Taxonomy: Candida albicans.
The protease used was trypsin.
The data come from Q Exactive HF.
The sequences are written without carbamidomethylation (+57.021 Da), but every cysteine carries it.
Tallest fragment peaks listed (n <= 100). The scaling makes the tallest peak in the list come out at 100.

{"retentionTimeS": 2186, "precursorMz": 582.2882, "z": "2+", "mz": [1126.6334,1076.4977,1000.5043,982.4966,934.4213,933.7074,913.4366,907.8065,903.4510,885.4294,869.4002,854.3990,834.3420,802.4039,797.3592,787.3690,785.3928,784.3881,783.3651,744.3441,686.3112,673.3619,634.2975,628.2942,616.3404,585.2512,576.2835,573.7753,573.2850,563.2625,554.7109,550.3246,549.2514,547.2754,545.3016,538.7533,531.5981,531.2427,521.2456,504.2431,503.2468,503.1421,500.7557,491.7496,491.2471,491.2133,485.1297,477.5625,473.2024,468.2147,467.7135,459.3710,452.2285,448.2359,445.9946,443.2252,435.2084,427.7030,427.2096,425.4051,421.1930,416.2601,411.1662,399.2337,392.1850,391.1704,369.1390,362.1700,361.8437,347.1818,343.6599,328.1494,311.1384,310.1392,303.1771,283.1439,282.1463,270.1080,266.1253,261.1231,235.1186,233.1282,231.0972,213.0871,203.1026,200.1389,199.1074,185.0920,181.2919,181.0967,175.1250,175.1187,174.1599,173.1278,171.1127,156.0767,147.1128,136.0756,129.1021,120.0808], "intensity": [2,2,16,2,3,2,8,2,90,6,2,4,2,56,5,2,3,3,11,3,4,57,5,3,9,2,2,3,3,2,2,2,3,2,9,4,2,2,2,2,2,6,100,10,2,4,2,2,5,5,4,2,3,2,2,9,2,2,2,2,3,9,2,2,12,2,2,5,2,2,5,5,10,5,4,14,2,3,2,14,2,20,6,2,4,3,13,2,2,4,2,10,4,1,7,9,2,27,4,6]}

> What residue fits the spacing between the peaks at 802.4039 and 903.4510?
For a gap of 101.0471, the match is threonine (T), with residue mass 101.0477.

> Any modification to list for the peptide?
No reportable modification.

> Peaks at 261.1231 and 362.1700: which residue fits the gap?
The difference is 101.0469, which corresponds to threonine (T), residue mass 101.0477.

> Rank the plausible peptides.
YPTEGAEIQR
Est. probability: 99%

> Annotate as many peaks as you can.
136.08 -> imm Y, 171.11 -> int PT-28, 175.12 -> y(1), 181.10 -> int PT-18, 199.11 -> int PT, 203.10 -> int TE-28, 213.09 -> int TE-18, 231.10 -> int TE, 233.13 -> a(2), 261.12 -> b(2), 303.18 -> y(2), 310.14 -> int PTE-18, 328.15 -> int PTE, 362.17 -> b(3), 399.23 -> y(3)-17, 416.26 -> y(3), 443.23 -> y(8)-18^2, 452.23 -> y(8)^2, 473.20 -> b(4)-18, 491.21 -> b(4), 491.75 -> y(9)-18^2, 500.76 -> y(9)^2, 545.30 -> y(4), 573.29 -> precursor-18^2, 573.78 -> precursor-17^2, 585.25 -> int PTEGAE, 616.34 -> y(5), 673.36 -> y(6), 784.39 -> y(7)-18, 802.40 -> y(7), 903.45 -> y(8), 982.50 -> y(9)-18, 1000.50 -> y(9)

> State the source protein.
Transketolase 1 (TKT1, O94039), residues 320 to 329 (other genes whose proteins hold it: 1).

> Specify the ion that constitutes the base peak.
At m/z 500.7557 the ion is y(9)^2, which denotes the last 9 residues (PTEGAEIQR), charge 2+.

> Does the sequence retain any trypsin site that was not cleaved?
No, none.

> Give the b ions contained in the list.
b2, b3 and b4.